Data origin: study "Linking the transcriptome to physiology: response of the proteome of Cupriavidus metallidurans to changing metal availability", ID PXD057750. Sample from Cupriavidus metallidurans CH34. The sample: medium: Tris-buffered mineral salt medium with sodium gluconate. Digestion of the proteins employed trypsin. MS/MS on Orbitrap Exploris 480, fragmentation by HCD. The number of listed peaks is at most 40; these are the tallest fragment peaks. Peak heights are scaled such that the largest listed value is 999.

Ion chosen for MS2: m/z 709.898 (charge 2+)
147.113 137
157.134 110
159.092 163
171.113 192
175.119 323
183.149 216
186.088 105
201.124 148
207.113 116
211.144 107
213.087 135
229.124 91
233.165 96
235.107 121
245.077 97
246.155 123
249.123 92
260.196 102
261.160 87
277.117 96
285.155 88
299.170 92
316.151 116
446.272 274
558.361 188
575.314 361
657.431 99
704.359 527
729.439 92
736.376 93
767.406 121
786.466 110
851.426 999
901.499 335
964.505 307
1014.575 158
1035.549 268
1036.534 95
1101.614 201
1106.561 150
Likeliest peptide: LGFSLDEVGQLLK (0.99)
Mods: none; Calculated monoisotopic mass: 1417.7817 Da; Intensity explained: 23%; Protein match: Mercuric resistance operon regulatory protein (merR, Q1LKY5); Species: Cupriavidus metallidurans
What each peak is:
  147.11 y1
  260.20 y2
  558.36 y5
  657.43 y6
  786.47 y7
  901.50 y8
  1014.58 y9
  1101.61 y10
  171.11 b2
  285.16 internal VGQ
  299.17 internal GQL
Probable co-eluting peptide: SDLQTNESFAALFEESIAR, 3+, precursor 710.01. Ions: y1 175.12, y2 246.16, b3 316.15, y4 446.27, y5 575.31, y6 704.36, y7 851.43, y8 964.51, y9 1035.55